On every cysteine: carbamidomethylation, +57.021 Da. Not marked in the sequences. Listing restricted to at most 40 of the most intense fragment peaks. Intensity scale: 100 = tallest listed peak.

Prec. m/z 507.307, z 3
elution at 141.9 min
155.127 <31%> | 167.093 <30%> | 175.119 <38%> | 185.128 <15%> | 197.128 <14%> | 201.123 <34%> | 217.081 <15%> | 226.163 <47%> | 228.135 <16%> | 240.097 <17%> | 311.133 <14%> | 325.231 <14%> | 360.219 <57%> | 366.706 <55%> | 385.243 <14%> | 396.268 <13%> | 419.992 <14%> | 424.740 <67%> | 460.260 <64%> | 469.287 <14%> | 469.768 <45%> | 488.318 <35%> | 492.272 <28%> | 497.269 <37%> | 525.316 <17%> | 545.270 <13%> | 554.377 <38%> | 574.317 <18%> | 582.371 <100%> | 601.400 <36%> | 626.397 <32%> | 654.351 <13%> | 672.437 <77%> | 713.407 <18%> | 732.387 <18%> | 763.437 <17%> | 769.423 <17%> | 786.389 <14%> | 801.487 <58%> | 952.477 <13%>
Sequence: RLQALHEAILSIR (0.99)
PTMs: none | Calculated mass: 1518.8994 Da | Cleavages seen: 7 of 12 | Protein: Oxysterol-binding protein-related protein 5 (OSBPL5, Q9H0X9) | Order not shown by the fragments: R1-A4, L10-I12
Peak annotations:
| m/z | ion |
|---|---|
| 175.119 | y1 |
| 488.318 | y4 |
| 601.400 | y5 |
| 672.437 | y6 |
| 801.487 | y7 |
| 469.287 | b4 |
| 582.371 | b5 |
| 360.219 | b6^2 |
| 424.740 | b7^2 |
| 460.260 | b8^2 |
| 554.377 | a5 |
| 185.128 | AL internal |
| 201.123 | LS internal |
| 385.243 | AILS internal |

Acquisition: Organism: Homo sapiens. Experimental condition: strain: U2OS; material: whole cell lysate; method: SILAC (light vs heavy arginine), Q Exactive Top10 DDA. For digestion, trypsin was used. Which fragmentation method? HCD.